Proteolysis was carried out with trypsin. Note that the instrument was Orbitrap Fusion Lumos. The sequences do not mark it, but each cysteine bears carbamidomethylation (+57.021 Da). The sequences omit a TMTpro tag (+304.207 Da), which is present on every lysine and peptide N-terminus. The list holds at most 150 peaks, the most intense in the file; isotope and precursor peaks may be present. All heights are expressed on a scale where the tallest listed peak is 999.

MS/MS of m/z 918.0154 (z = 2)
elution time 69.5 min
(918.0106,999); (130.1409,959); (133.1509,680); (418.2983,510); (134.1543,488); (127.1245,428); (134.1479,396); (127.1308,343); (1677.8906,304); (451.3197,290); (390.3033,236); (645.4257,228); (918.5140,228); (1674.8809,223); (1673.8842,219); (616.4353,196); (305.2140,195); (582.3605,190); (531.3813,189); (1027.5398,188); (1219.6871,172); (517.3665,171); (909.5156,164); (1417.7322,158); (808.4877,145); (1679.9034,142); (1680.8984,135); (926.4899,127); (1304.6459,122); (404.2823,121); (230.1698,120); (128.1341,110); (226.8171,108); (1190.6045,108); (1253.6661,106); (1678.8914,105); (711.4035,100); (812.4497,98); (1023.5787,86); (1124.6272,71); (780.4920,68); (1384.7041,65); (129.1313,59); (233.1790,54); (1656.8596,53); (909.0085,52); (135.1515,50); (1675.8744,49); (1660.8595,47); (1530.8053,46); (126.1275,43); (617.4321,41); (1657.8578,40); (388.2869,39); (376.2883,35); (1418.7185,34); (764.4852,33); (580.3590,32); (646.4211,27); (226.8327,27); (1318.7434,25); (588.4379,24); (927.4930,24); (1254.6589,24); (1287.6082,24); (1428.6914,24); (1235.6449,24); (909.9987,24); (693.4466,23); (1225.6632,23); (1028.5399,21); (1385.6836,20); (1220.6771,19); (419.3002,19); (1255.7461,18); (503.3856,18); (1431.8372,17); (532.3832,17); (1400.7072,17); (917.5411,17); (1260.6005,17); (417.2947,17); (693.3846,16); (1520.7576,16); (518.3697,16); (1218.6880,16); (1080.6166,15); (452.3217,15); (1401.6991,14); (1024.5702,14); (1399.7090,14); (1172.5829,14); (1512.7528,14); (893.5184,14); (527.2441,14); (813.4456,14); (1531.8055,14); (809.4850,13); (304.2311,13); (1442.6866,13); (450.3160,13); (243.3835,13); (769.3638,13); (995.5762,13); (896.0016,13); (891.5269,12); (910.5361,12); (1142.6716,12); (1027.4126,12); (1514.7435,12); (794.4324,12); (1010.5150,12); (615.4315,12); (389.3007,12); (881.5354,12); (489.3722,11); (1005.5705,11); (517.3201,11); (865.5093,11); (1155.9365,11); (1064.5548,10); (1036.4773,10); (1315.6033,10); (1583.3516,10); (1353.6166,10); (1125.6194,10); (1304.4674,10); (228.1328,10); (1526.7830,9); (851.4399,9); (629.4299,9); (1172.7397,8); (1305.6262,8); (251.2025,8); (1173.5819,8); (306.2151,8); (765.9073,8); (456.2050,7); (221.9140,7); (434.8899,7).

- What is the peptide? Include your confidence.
  ILNYTNTEMK, near certain

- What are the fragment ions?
  126.13	tag reporter
127.12	tag reporter
127.13	tag reporter
128.13	tag reporter
129.13	tag reporter
130.14	tag reporter
133.15	tag reporter
134.15	tag reporter
134.15	tag reporter
135.15	tag reporter
228.13	internal LN
305.21	tag ion
306.22	tag ion isotope
390.30	a_1
418.30	b_1
419.30	b_1 isotope
451.32	y_1
452.32	y_1 isotope
503.39	a_2
531.38	b_2
532.38	b_2 isotope
582.36	y_2
645.43	b_3
711.40	y_3
780.49	a_4
794.43	y_4-H2O
808.49	b_4
809.49	b_4 isotope
812.45	y_4
813.45	y_4 isotope
891.53	b_5-H2O
909.01	prec-H2O 2+
918.01	prec 2+
918.51	prec 2+ isotope
926.49	y_5
927.49	y_5 isotope
1005.57	b_6-H2O
1010.52	y_6-NH3
1023.58	b_6
1027.54	y_6
1028.54	y_6 isotope
1124.63	b_7
1172.58	y_7-H2O
1173.58	y_7-H2O isotope
1190.60	y_7
1253.67	b_8
1254.66	b_8 isotope
1304.65	y_8
1384.70	b_9
1399.71	y_9-H2O
1400.71	y_9-NH3
1401.70	y_9-NH3 isotope
1417.73	y_9